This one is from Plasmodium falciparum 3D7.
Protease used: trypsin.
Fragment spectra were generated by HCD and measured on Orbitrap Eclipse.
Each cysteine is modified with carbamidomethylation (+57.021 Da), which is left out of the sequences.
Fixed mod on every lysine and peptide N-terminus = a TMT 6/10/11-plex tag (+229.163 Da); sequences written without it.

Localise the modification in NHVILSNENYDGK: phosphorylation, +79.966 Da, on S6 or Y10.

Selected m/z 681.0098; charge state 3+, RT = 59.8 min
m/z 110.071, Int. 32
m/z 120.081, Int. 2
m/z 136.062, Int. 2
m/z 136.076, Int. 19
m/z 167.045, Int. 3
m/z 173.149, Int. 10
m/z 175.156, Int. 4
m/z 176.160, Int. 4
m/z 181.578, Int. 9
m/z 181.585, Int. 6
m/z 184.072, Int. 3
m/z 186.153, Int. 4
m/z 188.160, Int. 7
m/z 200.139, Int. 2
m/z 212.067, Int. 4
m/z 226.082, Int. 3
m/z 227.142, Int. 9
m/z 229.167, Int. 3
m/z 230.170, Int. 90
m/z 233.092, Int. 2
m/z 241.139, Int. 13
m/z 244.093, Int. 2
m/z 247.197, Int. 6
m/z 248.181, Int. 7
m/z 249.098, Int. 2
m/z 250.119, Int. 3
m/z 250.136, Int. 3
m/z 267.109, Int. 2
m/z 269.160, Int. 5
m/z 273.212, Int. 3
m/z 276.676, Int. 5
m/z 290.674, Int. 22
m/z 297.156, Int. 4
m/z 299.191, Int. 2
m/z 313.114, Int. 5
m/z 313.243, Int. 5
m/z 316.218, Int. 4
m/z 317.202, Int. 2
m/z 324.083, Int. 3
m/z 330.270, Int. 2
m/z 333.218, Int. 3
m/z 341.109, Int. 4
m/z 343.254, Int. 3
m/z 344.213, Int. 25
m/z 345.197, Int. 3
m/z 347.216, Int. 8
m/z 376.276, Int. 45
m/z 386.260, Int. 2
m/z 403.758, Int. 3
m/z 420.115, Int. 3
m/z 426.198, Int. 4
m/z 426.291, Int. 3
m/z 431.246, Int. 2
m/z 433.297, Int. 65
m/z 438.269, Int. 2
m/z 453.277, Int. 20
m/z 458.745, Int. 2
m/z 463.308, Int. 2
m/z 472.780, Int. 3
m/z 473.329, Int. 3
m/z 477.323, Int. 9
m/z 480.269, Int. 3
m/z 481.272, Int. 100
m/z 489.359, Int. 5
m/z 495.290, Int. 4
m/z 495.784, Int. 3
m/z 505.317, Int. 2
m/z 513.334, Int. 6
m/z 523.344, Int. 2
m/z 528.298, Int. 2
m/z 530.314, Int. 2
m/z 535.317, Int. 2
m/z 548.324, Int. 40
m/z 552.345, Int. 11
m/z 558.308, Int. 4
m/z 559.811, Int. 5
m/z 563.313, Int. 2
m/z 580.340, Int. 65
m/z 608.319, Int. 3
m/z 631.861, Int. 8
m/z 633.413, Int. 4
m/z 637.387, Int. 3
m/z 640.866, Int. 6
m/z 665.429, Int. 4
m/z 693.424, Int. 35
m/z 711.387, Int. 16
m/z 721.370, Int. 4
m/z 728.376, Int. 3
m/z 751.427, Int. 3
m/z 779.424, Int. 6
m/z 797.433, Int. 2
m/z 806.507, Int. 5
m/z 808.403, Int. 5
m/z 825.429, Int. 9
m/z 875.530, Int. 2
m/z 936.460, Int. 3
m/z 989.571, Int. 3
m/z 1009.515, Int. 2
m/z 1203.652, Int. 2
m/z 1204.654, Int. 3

The modification is assigned to S6: NHVILS(+79.97)NENYDGK. S6, not Y10, is consistent with y4+ at 711.387 and y5+ at 825.429.

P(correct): 99%
Annotated peaks: 376.276 [y1+], 433.297 [y2+], 548.324 [y3+], 711.387 [y4+], 825.429 [y5+], 344.213 [b1+], 481.272 [b2+], 241.139 [b2++], 580.340 [b3+], 290.674 [b3++], 693.424 [b4+], 347.216 [b4++], 806.507 [b5+], 403.758 [b5++], 530.314 [y3-H2O+], 808.403 [y5-NH3+], 936.460 [y6-H2O+], 563.313 [b3-NH3+], 875.530 [b6-H3PO4+], 438.269 [b6-H3PO4++], 989.571 [b7-H3PO4+], 495.290 [b7-H3PO4++], 559.811 [b8-H3PO4++], 316.218 [a1+], 453.277 [a2+], 552.345 [a3+], 665.429 [a4+], 226.082 [internal NE-H2O], 244.093 [internal NE], 110.071 [Imm-H], 136.076 [Imm-Y], 230.170 [intact tag]